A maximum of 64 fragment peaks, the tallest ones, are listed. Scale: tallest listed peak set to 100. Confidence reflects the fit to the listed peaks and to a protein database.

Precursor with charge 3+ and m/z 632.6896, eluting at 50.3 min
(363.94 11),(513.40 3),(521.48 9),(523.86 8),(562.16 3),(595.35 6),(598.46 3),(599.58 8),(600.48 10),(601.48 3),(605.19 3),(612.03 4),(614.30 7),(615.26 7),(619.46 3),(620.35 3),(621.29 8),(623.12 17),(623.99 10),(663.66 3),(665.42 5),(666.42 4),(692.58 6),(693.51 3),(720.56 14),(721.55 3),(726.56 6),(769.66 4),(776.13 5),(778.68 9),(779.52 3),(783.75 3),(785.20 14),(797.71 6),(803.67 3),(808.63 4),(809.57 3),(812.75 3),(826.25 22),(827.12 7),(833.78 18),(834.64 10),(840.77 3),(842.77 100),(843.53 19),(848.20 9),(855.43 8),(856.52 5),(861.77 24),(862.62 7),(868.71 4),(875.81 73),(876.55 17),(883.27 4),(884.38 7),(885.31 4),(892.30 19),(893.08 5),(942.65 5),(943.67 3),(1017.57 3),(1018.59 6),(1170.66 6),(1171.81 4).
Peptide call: LVDELREVSEGRPIGVK
Confidence: 99%
Chemical formula: C82H142N24O27
Error: -0.3 ppm
Share of listed intensity explained: 48%
Bond coverage: 9 of 16
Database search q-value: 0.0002
Protein: Oxidative stress glutamate synthase (CD630_08280, Q18A21)
Observed mass: 1895.047 Da
Order taken from the database: L5-V8, S9-G11, P13-G15
Matched peaks: 513.40 is y_5, 942.65 is y_9, 720.56 is y_13^2, 785.20 is y_14^2, 523.86 is y_14^3, 842.77 is y_15^2, 892.30 is y_16^2, 614.30 is b_11^2, 692.58 is b_12^2, 826.25 is b_15^2, 875.81 is b_16^2, 363.94 is b_6^2 or y_7^2, 521.48 is y_10^2 or b_9^2, 943.67 is y_9+i

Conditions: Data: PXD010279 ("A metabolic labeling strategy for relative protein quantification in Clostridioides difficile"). The sample comes from Clostridioides difficile 630. Recorded for this sample: strain: 630Δerm; material: cells; extract: cytosolic protein fraction; medium: brain heart infusion (BHI) complex medium; time: late exponential phase; internal standard: 15N-labelled cells grown on 15N-CDCM. The digesting enzyme was trypsin. The instrument was LTQ Orbitrap Velos, and the fragmentation method was CID. MS2 resolution: low (0.5 m/z tolerance).